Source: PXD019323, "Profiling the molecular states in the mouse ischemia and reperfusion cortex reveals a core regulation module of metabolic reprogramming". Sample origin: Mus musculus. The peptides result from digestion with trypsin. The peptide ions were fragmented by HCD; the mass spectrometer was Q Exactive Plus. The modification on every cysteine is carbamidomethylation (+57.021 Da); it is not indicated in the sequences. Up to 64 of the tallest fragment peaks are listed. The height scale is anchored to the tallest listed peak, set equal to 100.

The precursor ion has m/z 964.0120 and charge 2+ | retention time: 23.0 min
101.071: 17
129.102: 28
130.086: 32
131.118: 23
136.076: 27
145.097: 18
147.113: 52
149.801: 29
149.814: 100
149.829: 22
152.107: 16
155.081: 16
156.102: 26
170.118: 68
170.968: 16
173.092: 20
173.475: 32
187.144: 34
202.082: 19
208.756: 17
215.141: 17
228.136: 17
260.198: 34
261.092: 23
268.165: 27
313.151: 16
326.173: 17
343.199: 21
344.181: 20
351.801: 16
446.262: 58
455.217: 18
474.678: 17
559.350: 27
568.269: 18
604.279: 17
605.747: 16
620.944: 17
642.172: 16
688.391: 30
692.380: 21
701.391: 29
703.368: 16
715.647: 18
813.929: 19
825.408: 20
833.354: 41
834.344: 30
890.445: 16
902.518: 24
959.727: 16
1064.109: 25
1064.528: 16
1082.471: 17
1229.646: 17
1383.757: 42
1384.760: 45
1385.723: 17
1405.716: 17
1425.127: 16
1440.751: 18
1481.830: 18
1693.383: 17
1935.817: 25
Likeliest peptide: ATLNSGPGAQQK[+86.0368]EIGELK (0.90)
PTMs: hydroxyisobutyrylation on K12
Monoisotopic mass: 1926.0058 Da
Mass error: +1.9 ppm
Bond coverage: 9 of 17
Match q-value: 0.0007
Observed mass: 1926.009 Da
Order not fixed by the main ion series: A1-T2, L3-S5, P7-Q11, G15-E16
Ion assignments:
* 101.07 = imm Q
* 129.10 = y1-H2O
* 130.09 = y1-NH3
* 145.10 = a2
* 147.11 = y1
* 155.08 = b2-H2O
* 173.09 = b2
* 260.20 = y2
* 268.17 = b3-H2O
* 446.26 = y4
* 559.35 = y5
* 688.39 = y6
* 692.38 = y12²⁺
* 825.41 = b16-H2O²⁺
* 902.52 = y7
* 1383.76 = y12
* 1384.76 = y12+i
* 1440.75 = y13